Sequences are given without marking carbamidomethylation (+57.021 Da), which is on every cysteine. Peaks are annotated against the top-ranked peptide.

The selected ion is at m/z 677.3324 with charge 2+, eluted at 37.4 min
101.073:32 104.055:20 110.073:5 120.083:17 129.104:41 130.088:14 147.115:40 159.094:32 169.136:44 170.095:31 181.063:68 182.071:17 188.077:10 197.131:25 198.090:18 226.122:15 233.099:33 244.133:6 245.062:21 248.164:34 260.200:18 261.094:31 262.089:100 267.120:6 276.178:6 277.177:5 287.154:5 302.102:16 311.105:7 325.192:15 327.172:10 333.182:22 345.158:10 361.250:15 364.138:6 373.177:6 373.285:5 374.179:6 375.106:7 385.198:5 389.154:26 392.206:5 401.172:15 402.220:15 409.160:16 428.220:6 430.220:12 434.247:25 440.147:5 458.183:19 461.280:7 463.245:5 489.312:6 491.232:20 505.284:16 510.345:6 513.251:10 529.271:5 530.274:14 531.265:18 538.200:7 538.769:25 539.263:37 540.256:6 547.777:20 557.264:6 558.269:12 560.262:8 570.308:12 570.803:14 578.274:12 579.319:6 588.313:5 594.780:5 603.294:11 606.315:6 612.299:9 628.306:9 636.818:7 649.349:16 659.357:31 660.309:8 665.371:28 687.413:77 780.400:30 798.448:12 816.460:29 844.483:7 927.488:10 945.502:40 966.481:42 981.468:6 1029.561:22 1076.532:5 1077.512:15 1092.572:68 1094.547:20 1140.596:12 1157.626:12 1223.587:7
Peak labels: [(147.115, "y1"), (260.200, "y2"), (361.250, "y3"), (489.312, "y4"), (687.413, "y6"), (816.460, "y7"), (945.502, "y8"), (1092.572, "y9"), (262.089, "b2"), (409.160, "b3"), (538.200, "b4"), (129.104, "y1-H2O"), (130.088, "y1-NH3"), (798.448, "y7-H2O"), (927.488, "y8-H2O"), (198.090, "b2-CH4SO"), (245.062, "b2-NH3"), (345.158, "b3-CH4SO"), (327.172, "internal-PTQ"), (428.220, "internal-PTQT"), (101.073, "imm(Q)"), (104.055, "imm(M)"), (120.083, "imm(F)")]
Candidate sequences:
1. NM[Oxidation]FEEPTQTLK (prob. 99%)
Error: +16.3 ppm
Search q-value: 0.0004
Protein: Pyruvate dehydrogenase E1 component subunit alpha (pdhA, A0A2R8A0V9)
Residues: 348-358
Measured neutral mass: 1352.650 Da

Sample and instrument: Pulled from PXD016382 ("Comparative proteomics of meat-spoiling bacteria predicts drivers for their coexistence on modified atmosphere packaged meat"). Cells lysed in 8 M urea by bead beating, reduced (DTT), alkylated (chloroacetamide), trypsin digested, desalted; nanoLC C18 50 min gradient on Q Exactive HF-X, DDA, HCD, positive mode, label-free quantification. Sample details: material: bacterial cells; medium: meat simulation medium; time: exponential growth phase. Proteins were digested with trypsin. The peptide ions were fragmented by HCD; the mass spectrometer was Q Exactive HF-X.